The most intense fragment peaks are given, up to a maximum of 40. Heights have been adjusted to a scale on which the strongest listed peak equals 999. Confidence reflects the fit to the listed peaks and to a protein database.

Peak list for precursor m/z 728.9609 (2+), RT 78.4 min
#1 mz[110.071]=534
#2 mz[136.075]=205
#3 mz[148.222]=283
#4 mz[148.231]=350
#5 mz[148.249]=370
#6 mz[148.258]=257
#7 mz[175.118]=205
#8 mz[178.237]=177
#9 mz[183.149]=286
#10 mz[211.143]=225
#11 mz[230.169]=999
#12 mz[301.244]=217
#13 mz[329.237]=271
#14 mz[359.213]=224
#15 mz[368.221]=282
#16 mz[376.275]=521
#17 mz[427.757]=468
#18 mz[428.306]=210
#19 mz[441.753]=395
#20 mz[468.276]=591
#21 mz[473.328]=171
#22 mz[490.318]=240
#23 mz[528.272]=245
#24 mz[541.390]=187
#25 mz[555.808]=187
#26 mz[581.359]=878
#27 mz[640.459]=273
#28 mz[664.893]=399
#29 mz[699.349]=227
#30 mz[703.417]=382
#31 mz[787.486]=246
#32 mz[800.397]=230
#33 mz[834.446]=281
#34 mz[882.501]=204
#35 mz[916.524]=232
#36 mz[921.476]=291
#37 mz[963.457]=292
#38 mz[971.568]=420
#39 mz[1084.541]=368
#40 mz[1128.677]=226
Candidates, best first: {"[+229.1629]-VVIVNPETK[+229.1629]": "confident"}
Modifications: a TMT 6/10/11-plex tag on the N-terminus and a TMT 6/10/11-plex tag on K9; Chemical formula: C61[13C]8H119N13[15N]2O18; Monoisotopic mass: 1455.9067 Da; Mass error: +0.4 ppm; Intensity explained: 27%; Backbone bonds with an ion: 6 of 8; Protein: DMAP1-binding domain-containing protein (DIP2B, A0ABI8AD05); Species: Felis catus; Residues whose order the peaks leave open: P6-T8
Fragment annotation: 376.28 -> y1+, 703.42 -> y4+, 916.52 -> y6+, 1128.68 -> y8+, 329.24 -> b1+, 428.31 -> b2+, 541.39 -> b3+, 640.46 -> b4+, 301.24 -> a1+, 230.17 -> cleaved tag

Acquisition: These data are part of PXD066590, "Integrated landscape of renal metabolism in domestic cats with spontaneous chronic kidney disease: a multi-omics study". The sample comes from Felis catus. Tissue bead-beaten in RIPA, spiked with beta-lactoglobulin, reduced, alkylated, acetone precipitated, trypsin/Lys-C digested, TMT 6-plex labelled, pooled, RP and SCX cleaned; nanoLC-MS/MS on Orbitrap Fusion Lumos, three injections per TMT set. The sample: material: kidney cortex. The protease used was trypsin. The instrument in this experiment was Orbitrap Fusion Lumos.